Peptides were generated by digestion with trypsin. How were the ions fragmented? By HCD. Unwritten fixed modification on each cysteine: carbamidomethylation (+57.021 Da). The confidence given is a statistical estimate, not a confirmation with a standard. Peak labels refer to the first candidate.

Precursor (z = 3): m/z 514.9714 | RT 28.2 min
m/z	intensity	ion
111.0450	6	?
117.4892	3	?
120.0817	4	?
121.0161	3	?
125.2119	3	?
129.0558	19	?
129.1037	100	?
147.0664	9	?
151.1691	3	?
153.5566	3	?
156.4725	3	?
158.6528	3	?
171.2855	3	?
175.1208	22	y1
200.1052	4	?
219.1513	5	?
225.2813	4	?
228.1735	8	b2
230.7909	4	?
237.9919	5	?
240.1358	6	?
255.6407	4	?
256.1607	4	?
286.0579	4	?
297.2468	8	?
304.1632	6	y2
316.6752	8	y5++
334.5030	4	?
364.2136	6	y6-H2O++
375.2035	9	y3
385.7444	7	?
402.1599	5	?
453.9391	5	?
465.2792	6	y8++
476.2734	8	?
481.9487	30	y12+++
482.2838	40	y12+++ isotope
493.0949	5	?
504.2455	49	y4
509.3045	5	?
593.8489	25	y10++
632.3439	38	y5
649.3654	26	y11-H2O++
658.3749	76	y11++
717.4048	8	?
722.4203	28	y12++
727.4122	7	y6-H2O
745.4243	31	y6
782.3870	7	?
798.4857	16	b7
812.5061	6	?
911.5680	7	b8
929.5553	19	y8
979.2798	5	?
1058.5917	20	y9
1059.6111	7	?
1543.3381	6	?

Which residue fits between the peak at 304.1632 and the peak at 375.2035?
The distance between the peaks is 71.0403, which fits the residue mass of alanine (A), 71.0371.

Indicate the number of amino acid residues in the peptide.
It contains 13 residues.

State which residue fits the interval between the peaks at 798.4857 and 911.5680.
With a residue mass of 113.0841, leucine or isoleucine (L/I) matches the gap of 113.0823.

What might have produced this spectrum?
1) VKEKEAILKEAER	99%